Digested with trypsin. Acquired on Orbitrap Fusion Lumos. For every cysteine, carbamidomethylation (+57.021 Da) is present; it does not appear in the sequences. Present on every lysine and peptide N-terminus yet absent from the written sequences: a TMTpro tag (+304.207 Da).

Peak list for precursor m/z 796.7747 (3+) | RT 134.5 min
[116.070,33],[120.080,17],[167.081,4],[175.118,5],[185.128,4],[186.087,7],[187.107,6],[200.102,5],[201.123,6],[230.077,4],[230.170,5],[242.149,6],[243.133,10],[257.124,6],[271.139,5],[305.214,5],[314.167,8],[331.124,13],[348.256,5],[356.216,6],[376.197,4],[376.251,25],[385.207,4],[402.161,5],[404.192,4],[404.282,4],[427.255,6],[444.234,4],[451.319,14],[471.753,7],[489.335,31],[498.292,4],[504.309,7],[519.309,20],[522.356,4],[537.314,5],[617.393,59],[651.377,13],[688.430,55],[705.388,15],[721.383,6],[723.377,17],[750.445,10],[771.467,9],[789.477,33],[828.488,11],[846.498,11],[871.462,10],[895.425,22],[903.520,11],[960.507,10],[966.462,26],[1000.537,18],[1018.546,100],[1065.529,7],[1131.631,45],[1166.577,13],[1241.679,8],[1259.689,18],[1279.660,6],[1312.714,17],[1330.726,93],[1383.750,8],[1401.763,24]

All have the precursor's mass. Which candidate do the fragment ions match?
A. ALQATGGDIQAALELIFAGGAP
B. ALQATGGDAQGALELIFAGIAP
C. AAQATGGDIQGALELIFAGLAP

ALQATGGDIQAALELIFAGGAP, labeled A. b and y ions matched in the spectrum: 14 for A, 10 for B and 3 for C.

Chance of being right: 99%
Peak assignments: {"y1": 116.070, "y2": 187.107, "b1": 376.251, "b2": 489.335, "b3": 617.393, "b4": 688.430, "b5": 789.477, "b6": 846.498, "b7": 903.520, "b8": 1018.546, "b9": 1131.631, "b10": 1259.689, "b11": 1330.726, "b12": 1401.763, "b5-H2O": 771.467, "b6-H2O": 828.488, "b8-H2O": 1000.537, "b10-H2O": 1241.679, "b11-H2O": 1312.714, "b12-H2O": 1383.750, "a1": 348.256, "int. AL": 185.128, "int. AGG": 186.087, "int. QA": 200.102, "int. GGD": 230.077, "int. LQ": 242.149, "int. LE": 243.133, "int. AGGA": 257.124, "int. QAA": 271.139, "int. TGGD": 331.124, "int. LEL": 356.216, "int. AALE": 385.207, "int. ALEL": 427.255, "imm F": 120.080, "tag ion": 305.214}